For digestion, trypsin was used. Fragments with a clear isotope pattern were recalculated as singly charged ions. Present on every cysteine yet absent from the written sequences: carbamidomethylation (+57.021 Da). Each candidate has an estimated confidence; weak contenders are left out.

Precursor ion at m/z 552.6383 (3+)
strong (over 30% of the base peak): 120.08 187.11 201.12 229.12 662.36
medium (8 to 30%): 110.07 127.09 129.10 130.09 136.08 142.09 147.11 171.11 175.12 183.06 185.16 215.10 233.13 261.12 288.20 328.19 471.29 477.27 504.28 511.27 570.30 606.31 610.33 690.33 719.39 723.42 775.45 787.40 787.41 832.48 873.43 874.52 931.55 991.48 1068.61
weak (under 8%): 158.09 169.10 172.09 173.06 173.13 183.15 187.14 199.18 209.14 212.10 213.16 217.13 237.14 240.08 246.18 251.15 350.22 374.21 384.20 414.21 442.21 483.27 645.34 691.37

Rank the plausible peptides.
DVPYLHVLLEGSSVK [very high]

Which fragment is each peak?
imm. H at 110.07, y(1)-H2O at 129.10, y(1)-NH3 at 130.09, imm. Y at 136.08, y(1) at 147.11, a(2) at 187.11, b(2) at 215.10, y(2) at 246.18, internal LHV at 350.22, internal PYL at 374.21, y(5) at 477.27, internal PYLH at 511.27, y(6) at 606.31, internal PYLHV at 610.33, y(7) at 719.39, internal PYLHVL at 723.42, y(8) at 832.48, y(9) at 931.55, y(10) at 1068.61

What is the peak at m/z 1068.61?
m/z: 1068.61 | Ion: y(10) | Description: the last 10 residues (HVLLEGSSVK), charge 1+

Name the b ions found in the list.
b2.

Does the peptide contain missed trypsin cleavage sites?
No missed cleavages.